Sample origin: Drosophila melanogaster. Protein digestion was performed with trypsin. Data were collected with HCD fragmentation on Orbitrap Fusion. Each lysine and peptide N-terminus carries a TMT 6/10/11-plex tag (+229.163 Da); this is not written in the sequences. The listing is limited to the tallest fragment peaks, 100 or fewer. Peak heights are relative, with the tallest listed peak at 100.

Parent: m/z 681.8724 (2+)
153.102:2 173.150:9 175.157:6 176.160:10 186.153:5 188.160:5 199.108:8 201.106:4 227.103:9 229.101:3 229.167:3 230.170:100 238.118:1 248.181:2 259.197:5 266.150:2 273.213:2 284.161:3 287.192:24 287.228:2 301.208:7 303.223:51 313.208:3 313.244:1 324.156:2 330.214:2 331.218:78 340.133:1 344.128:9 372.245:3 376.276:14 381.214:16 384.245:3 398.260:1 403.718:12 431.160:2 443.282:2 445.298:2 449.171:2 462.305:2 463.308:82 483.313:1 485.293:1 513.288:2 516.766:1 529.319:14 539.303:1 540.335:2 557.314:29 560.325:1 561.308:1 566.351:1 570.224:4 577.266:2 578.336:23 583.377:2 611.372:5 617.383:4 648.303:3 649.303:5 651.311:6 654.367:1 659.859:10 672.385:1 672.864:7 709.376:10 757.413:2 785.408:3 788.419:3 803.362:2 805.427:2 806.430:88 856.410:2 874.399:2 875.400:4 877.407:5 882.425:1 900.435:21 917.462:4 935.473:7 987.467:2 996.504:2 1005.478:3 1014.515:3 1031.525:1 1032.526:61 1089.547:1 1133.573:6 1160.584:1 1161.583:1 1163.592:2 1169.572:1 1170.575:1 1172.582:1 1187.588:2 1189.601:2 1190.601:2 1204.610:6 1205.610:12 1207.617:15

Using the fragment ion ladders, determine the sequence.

The 2+ precursor at m/z 681.8724 corresponds to a neutral mass of 1361.730 Da.

y-ion series, C-terminus onward, starting at 19.018 (water plus a proton):
y1 376.276: +357.258 = K(+229.16)
y2 463.308: +87.032 = S
y3 578.336: +115.028 = D
y4 709.376: +131.040 = M
y5 806.430: +97.054 = P
y6 935.473: +129.043 = E
y7 1032.526: +97.053 = P
Difference between MH+ and the last y ion: 330.21 = T with the terminal +229.16

b ions read from the N-terminal end; the starting point is a proton (1.007):
b1 331.218: +330.211 = T with the terminal +229.16
b3 557.314: +226.096 = a gap that fits E + P (order open)
b4 654.367: +97.053 = P
b5 785.408: +131.041 = M
b6 900.435: +115.027 = D
b7 987.467: +87.032 = S
The gap from the last b ion to the whole peptide (MH+, less water) is 357.26, which corresponds to K(+229.16)

TPEPMDSK matches; calculated mass 1361.727 Da.

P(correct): 99%
Fragment matches:
PE-CO internal 199.108
PM-CO internal 201.106
PE internal 227.103
PM internal 229.101
whole tag 230.170
a1+ 303.223
PEP internal 324.156
b1+ 331.218
PMD internal 344.128
y1+ 376.276
y5++ 403.718
PMDS internal 431.160
y2-H2O+ 445.298
y2+ 463.308
y7++ 516.766
a3+ 529.319
b3-H2O+ 539.303
b3+ 557.314
y3-H2O+ 560.325
y3-NH3+ 561.308
PEPMD internal 570.224
y3+ 578.336
b4+ 654.367
parent-H2O++ 672.864
y4+ 709.376
a5+ 757.413
b5+ 785.408
y5-H2O+ 788.419
y5+ 806.430
b6-H2O+ 882.425
b6+ 900.435
y6-H2O+ 917.462
y6+ 935.473
b7+ 987.467
y7-H2O+ 1014.515
y7+ 1032.526